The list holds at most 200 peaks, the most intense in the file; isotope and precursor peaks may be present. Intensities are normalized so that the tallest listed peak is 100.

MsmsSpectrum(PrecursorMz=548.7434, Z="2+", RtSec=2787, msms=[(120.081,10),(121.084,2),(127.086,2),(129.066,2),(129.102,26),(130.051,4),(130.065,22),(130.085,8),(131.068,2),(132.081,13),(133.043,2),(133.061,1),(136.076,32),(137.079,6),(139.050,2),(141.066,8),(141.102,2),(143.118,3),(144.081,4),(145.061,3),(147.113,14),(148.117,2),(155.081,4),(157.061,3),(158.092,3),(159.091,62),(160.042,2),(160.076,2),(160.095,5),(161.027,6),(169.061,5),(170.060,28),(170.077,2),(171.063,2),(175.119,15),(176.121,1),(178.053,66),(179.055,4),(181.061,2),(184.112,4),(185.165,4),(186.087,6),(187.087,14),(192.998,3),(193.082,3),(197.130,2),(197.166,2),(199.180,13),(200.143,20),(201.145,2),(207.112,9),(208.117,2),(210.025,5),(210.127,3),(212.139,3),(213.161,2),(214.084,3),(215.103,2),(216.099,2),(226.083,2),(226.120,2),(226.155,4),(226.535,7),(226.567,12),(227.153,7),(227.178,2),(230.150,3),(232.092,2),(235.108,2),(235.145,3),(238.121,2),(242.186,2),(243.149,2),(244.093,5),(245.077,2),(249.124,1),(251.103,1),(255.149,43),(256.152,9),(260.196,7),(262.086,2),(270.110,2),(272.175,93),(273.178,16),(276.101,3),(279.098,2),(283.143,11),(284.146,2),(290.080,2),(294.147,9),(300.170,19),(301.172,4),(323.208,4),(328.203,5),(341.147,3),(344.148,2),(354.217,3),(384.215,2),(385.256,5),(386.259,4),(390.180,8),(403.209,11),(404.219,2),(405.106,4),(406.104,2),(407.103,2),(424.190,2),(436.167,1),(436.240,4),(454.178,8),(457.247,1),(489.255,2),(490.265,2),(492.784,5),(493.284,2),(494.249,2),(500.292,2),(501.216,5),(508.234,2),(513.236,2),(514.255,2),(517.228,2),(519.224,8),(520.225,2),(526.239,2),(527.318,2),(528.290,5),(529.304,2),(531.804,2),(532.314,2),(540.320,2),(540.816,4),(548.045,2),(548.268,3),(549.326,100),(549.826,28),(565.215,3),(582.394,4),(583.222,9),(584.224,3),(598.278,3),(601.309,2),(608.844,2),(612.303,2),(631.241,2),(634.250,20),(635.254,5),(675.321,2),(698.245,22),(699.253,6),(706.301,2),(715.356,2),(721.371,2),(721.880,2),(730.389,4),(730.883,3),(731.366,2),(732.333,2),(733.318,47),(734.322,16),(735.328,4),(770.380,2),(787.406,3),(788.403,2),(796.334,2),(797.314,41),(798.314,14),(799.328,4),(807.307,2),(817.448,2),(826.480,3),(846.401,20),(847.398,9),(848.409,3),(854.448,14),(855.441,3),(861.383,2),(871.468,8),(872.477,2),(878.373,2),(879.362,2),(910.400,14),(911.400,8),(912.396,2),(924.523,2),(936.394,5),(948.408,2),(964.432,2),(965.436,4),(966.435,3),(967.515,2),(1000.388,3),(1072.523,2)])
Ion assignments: 129.10 (y1-18); 130.09 (y1-17); 133.04 (imm. C(cam)); 147.11 (y1); 148.12 (y1+i); 159.09 (imm. W); 160.10 (imm. W+i); 230.15 (y2-64); 272.18 (a2); 273.18 (a2+i); 294.15 (y2); 300.17 (b2); 301.17 (b2+i); 344.15 (internal VDE); 390.18 (y3-64); 405.11 (internal DEC[Carbamidomethyl]); 436.17 (y3-18); 454.18 (y3); 519.22 (y4-64); 520.23 (y4-64+i); 565.22 (y4-18); 583.22 (y4); 584.22 (y4+i); 634.25 (y5-64); 635.25 (y5-64+i); 698.25 (y5); 699.25 (y5+i); 733.32 (y6-64); 734.32 (y6-64+i); 735.33 (y6-64+2i); 797.31 (y6); 798.31 (y6+i); 846.40 (y7-64); 847.40 (y7-64+i); 910.40 (y7); 911.40 (y7+i); 912.40 (y7+2i)
Best candidate: WLVDEC[Carbamidomethyl]M[Oxidation]K
Est. probability: 0.99
Mods: carbamidomethylation on C6 and oxidation on M7; Precursor mass error: -0.6 ppm; Bonds covered: 7 of 7; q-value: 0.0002; Organism: Fervidobacterium pennivorans; Measured neutral mass: 1095.472 Da; Residues the ladder does not order: none

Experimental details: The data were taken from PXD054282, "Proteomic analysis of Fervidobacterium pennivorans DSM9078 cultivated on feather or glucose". The sample material stems from Fervidobacterium pennivorans DSM 9078. The sample: strain: DSM 9078; genome: CP003260. Cleavage enzyme: trypsin. The mass spectrometer was Orbitrap Exploris 480.